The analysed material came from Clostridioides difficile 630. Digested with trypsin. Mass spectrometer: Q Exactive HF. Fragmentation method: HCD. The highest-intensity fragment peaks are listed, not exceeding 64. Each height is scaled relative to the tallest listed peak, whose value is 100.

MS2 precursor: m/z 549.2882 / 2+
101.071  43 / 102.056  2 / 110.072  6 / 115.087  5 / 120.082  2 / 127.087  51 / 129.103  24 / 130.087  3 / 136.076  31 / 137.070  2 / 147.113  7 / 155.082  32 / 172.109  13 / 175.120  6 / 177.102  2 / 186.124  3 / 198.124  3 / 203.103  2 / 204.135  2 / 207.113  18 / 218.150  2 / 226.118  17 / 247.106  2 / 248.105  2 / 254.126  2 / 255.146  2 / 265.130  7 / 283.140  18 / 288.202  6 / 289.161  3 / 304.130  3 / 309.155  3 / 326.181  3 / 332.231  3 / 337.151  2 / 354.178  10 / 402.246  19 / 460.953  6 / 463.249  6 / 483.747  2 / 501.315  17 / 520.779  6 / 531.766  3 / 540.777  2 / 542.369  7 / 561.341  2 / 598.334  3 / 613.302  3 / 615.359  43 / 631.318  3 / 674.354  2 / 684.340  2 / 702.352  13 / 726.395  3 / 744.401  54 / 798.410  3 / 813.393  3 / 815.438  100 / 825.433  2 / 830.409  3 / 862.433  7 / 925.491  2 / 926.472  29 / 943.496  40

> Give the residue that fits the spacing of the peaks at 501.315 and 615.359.
The observed gap, 114.044, agrees with the residue mass of asparagine (N), 114.043.

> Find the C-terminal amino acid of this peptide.
It is leucine or isoleucine (L/I).

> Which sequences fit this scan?
GPQAENVNRI [very high, 99%]

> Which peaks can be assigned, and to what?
{"immonium Q": 101.071, "immonium E": 102.056, "a2": 127.087, "b2-H2O": 137.070, "b2": 155.082, "int(PQ-CO)": 198.124, "int(PQ)": 226.118, "a3": 255.146, "b3-H2O": 265.130, "b3": 283.140, "y2": 288.202, "a4": 326.181, "b4-NH3": 337.151, "b4": 354.178, "y3": 402.246, "y8-H2O^2": 463.249, "b9^2": 483.747, "y4": 501.315, "y9^2": 520.779, "precursor-NH3^2": 540.777, "y5-NH3": 598.334, "y5": 615.359, "y6-H2O": 726.395, "y6": 744.401, "y7-NH3": 798.410, "y7": 815.438, "y8-H2O": 925.491, "y8-NH3": 926.472, "y8": 943.496}